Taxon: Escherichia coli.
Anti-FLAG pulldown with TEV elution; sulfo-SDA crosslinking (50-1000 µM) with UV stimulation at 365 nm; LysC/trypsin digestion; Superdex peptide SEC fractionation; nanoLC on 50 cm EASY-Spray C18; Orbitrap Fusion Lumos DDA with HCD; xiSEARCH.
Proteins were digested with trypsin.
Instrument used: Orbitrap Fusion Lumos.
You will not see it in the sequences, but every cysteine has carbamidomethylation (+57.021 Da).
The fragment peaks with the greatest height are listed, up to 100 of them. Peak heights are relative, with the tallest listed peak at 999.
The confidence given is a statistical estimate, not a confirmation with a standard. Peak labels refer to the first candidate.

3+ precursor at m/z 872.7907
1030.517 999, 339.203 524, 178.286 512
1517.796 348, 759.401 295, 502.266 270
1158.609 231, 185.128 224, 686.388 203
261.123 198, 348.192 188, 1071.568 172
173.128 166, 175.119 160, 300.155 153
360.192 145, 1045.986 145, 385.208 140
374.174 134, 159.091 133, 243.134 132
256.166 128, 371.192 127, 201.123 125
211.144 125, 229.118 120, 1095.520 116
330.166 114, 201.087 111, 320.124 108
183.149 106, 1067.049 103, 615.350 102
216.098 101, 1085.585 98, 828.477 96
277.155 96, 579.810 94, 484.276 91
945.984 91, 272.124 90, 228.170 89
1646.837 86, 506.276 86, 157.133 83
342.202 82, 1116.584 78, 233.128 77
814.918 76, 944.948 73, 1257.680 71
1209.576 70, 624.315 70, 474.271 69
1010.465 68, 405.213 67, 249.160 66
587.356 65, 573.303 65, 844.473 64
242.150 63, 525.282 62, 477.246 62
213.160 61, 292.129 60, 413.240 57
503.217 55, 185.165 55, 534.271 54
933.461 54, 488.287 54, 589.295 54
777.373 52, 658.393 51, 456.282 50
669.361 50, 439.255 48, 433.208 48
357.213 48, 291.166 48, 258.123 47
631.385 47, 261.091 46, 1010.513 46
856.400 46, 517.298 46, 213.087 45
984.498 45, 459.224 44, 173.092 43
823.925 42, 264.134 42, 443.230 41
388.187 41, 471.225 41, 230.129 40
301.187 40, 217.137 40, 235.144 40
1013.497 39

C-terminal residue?
That is arginine (R).

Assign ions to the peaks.
y1 +R 175.119
y5 589.295
y7 +ST 777.373
y9 +GV 933.461
y10 +P 1030.517
y11 +K 1158.609
y11²⁺ 579.810
y12 +V 1257.680
y14 +PY 1517.796
y14²⁺ 759.401
y15 +E 1646.837
y15²⁺ 823.925
y17²⁺ +MI 945.984
y18²⁺ +E 1010.513
y19²⁺ +L 1067.049
y20²⁺ +V 1116.584
b2 +LA 185.128
b3 +A 256.166
b4 +E 385.208
b5 +V 484.276
y4-NH3²⁺ 258.123
y10-NH3 1013.497
y15-H2O²⁺ 814.918
a2 157.133
a3 228.170
a4 357.213
a5 456.282
internal AAE 272.124
internal AEV 300.155
internal EVL 342.202
internal PYV 360.192
internal AAEV 371.192
internal LEM 374.174
internal AEVL 413.240
internal MIEP 471.225
internal PYVK 488.287
internal EMIE 503.217

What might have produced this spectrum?
LAAEVLEMIEPYVKPGVSTGELDR - 0.99
Probable second peptide in the scan: TVEVVAMAEEEGSRFPYVFWGSK, 3+, precursor 873.43. Ions: b2 201.123, y3 291.166, b3 330.166, y4 477.246, y5 624.315